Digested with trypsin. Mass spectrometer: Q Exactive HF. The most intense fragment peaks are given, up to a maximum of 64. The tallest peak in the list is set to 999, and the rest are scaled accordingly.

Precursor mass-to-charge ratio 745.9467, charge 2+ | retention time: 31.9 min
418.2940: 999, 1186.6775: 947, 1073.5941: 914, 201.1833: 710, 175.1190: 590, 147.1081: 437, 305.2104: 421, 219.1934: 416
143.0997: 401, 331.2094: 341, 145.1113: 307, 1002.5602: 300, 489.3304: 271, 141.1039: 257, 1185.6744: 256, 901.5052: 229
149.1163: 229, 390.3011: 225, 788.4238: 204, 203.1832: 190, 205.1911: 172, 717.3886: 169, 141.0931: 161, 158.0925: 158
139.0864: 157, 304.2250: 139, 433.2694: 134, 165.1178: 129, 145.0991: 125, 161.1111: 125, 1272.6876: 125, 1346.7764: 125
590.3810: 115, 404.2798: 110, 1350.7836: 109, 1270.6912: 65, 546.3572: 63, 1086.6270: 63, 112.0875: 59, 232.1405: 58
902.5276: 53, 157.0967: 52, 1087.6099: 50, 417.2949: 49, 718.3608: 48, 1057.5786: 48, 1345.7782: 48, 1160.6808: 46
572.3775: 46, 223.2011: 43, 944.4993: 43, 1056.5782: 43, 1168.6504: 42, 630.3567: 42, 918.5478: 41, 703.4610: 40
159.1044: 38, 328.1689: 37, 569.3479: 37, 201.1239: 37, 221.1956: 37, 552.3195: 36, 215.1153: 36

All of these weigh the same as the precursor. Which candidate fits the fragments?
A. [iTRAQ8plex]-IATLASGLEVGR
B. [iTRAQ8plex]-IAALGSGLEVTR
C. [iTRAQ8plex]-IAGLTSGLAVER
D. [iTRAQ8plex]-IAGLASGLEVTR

[iTRAQ8plex]-IATLASGLEVGR (A).

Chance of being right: 0.99
Annotation: 112.0875 R-NH3 immonium | 157.0967 VG internal | 158.0925 y1-NH3 | 175.1190 y1 | 215.1153 y2-NH3 | 232.1405 y2 | 305.2104 intact tag | 331.2094 y3 | 390.3011 a1 | 418.2940 b1 | 489.3304 b2 | 572.3775 b3-H2O | 590.3810 b3 | 630.3567 y6 | 703.4610 b4 | 717.3886 y7 | 788.4238 y8 | 901.5052 y9 | 918.5478 b7 | 1002.5602 y10 | 1056.5782 y11-NH3 | 1057.5786 y11-NH3 M+1 | 1073.5941 y11 | 1160.6808 b9